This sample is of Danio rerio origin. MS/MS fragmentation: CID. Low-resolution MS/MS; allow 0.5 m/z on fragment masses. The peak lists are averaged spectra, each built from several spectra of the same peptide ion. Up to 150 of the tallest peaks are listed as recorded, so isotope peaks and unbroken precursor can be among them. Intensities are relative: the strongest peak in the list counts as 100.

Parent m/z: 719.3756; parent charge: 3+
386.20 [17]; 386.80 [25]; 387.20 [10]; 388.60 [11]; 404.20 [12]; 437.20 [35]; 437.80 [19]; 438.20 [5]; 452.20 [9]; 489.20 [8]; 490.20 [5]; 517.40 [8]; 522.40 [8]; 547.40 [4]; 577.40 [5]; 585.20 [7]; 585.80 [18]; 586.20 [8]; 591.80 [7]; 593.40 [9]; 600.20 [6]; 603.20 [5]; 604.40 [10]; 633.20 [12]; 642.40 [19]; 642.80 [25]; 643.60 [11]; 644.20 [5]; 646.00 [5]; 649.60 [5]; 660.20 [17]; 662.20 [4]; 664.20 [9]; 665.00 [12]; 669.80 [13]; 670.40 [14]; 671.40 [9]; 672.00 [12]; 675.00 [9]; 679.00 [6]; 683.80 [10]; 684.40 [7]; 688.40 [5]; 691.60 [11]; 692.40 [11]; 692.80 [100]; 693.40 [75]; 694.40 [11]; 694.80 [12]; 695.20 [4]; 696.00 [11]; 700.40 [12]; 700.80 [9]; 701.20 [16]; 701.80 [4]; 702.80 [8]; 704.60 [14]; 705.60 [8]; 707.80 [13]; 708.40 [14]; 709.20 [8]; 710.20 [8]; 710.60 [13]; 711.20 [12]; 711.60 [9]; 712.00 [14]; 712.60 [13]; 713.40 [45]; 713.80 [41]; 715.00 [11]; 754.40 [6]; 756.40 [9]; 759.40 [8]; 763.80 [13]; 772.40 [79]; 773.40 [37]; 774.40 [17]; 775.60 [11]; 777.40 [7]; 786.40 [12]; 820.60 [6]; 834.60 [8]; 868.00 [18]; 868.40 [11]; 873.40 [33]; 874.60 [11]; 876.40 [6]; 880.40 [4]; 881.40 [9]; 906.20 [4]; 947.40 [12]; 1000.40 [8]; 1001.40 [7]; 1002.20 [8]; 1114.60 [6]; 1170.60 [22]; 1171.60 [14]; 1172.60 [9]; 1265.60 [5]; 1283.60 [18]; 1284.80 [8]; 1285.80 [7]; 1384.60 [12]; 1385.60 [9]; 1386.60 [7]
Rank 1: YPDLPGLEDLGITPASIEQK - 0.99
Modified residues: none; Molecular formula: C97H154N22O33; Calculated monoisotopic mass: 2155.1049 Da; Cleavages seen: 11 of 19
Annotation: 692.80 b13++ | 772.40 y7+ | 713.40 parent-H2O+++ | 773.40 y7+ isotope | 437.20 y8++ | 873.40 y8+ | 642.80 b12++ | 386.80 y7++ | 1170.60 b11+ | 868.00 b17-H2O++ | 1283.60 b12+ | 585.80 b11++ | 386.20 y3-H2O+ | 1171.60 b11+ isotope | 404.20 y3+ | 786.40 y15++ | 1384.60 b13+ | 874.60 y8+ isotope | 683.80 b13-H2O++ | 604.40 y5+ | 756.40 b7+ | 1385.60 b13+ isotope | 700.80 y13++ | 489.20 b4+ | 586.20 b5+ | 834.60 y16++ | 1000.40 b9+ | 522.40 y10++ | 517.40 y4+ | 820.60 b16++ | 754.40 y7-H2O+ | 1265.60 b12-H2O+